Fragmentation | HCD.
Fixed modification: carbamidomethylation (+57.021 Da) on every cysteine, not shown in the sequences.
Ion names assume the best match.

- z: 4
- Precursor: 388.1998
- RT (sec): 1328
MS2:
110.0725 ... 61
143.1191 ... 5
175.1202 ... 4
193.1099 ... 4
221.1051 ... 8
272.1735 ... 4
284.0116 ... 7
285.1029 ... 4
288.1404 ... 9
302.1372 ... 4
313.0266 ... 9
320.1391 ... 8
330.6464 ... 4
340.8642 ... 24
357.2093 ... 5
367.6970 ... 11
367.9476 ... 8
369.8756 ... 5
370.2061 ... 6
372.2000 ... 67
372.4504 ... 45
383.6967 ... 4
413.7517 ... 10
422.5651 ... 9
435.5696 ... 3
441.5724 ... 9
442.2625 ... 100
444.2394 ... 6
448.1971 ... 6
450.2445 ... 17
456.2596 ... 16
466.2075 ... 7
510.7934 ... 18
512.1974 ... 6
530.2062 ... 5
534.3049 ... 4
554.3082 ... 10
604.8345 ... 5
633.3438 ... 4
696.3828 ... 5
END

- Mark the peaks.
  175.1202 is y1; 272.1735 is y2; 456.2596 is y4; 357.2093 is y6^2; 413.7517 is y7^2; 442.2625 is y8^2; 510.7934 is y9^2; 340.8642 is y9^3; 554.3082 is y10^2; 369.8756 is y10^3; 604.8345 is y11^2; 633.3438 is y12^2; 422.5651 is y12^3; 285.1029 is b2; 530.2062 is b5; 696.3828 is y6-17; 221.1051 is b2-64; 466.2075 is b5-64; 512.1974 is b5-18; 372.2000 is precursor-64^4; 383.6967 is precursor-18^4; 110.0725 is H immonium; 372.4504 is precursor-64^4 M+1

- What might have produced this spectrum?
  HM[Oxidation]GTSHGITRPSPR (0.99)